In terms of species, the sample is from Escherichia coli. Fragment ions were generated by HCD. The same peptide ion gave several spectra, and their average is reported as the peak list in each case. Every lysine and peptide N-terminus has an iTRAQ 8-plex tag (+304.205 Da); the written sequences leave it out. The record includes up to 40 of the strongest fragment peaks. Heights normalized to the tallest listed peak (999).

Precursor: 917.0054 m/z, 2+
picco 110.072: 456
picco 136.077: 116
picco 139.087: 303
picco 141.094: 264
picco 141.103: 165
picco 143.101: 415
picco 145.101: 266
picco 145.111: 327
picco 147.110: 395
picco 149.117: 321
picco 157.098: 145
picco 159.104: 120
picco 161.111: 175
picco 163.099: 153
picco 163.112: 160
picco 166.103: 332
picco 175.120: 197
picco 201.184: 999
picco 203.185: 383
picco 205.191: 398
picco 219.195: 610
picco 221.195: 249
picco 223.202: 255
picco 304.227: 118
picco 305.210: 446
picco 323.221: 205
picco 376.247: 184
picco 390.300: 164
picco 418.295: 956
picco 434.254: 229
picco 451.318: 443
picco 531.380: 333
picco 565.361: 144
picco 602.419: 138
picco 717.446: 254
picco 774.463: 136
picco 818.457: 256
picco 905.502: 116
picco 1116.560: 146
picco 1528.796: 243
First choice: LLADGMESFNK (99%)
Mods: only the fixed ones; Molecular formula: C67[13C]14H133N19[15N]2O24S; Bond coverage: 8 of 10; From protein: Fumarate hydratase class II (fumC, P05042); Species: Escherichia coli
Labelled peaks: 451.318: y1 | 565.361: y2 | 1116.560: y7 | 418.295: b1 | 531.380: b2 | 602.419: b3 | 717.446: b4 | 774.463: b5 | 905.502: b6 | 390.300: a1 | 305.210: tag ion